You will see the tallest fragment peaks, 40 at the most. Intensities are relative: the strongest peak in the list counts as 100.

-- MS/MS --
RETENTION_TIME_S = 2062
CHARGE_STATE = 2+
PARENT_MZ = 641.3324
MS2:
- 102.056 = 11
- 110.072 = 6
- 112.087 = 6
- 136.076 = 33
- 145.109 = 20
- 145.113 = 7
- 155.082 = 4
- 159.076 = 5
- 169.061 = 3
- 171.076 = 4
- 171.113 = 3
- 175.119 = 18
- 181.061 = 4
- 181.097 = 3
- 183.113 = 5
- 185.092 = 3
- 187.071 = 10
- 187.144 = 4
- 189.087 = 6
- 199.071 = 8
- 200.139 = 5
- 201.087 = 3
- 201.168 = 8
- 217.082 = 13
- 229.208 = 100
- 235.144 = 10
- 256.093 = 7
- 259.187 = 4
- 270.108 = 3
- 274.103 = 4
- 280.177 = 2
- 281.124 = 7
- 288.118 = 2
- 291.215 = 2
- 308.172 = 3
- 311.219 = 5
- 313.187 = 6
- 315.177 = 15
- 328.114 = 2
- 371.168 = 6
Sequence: (+144.10)-YVGESEANIR
Estimated confidence: low, 60%
What each peak is: 102.056 [imm E], 112.087 [imm R-NH3], 136.076 [imm Y], 145.109 [cleaved tag], 175.119 [y1], 280.177 [a1], 308.172 [b1]

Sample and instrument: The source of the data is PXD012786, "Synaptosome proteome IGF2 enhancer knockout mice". The sample originates from Mus musculus. Sample conditions: strain: 129S1 background; material: striatal synaptosomes; itraq channels: wild type and Igf2 enhancer knockout striatum pools. Proteins were subjected to digestion with trypsin. Data were collected on Q Exactive.